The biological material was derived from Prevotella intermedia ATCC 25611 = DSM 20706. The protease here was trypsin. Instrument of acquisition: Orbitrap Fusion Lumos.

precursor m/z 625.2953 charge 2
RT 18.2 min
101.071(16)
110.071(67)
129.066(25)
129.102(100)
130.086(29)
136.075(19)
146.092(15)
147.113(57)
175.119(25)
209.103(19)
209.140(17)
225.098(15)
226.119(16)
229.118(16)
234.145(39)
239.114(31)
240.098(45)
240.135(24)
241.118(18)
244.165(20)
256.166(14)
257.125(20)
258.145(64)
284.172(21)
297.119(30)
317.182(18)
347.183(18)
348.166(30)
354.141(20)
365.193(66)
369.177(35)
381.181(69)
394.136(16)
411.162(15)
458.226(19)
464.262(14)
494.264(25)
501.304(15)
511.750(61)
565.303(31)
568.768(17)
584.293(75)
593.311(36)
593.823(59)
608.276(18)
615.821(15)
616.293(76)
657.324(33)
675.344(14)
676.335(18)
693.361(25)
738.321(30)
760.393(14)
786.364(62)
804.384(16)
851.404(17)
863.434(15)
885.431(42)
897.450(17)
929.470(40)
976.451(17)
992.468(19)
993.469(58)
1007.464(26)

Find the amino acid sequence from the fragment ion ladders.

Precursor at m/z 625.2953 and 2+, hence neutral mass 1248.576 Da.

y-ion ladder, read starting at the C-terminus, from H2O plus a proton (19.018):
y1 147.113: +128.095 = K
y2 234.145: +87.032 = S
y3 381.181: +147.036 = M(+15.99)
y4 494.264: +113.083 = L/I
y5 565.303: +71.039 = A
y6 693.361: +128.058 = Q
y(n) 993.469: +300.108 = a mass that would fit H + Y, or N + W
Remaining mass between the last y ion and MH+: 256.11 = tentatively Q + Q

The steps fix {256.11}{300.108}QALM[Oxidation]SK, where a mass stands for residues that they leave open. Mass does not tell L from I, so L stands for either.

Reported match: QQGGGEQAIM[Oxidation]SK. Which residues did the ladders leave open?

256.11 = QQ (calculated 256.117)
300.108 = GGGE (calculated 300.107)
Total: 1248.577 Da calculated, 1248.576 Da from the precursor.

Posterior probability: 0.99
Assigned peaks: 147.113 [y_1 +K], 234.145 [y_2 +S], 381.181 [y_3 +M[Oxidation]], 494.264 [y_4 +I], 565.303 [y_5 +A], 693.361 [y_6 +Q], 347.183 [y_6++], 993.469 [y_10], 257.125 [b_2 +QQ], 129.102 [y_1-H2O], 130.086 [y_1-NH3], 317.182 [y_3-CH4SO], 501.304 [y_5-CH4SO], 675.344 [y_6-H2O], 676.335 [y_6-NH3], 929.470 [y_10-CH4SO], 976.451 [y_10-NH3], 239.114 [b_2-H2O], 240.098 [b_2-NH3], 297.119 [b_3-NH3], 354.141 [b_4-NH3], 411.162 [b_5-NH3], 738.321 [b_8-H2O], 851.404 [b_9-H2O], 101.071 [a_1], 616.293 [parent-H2O++]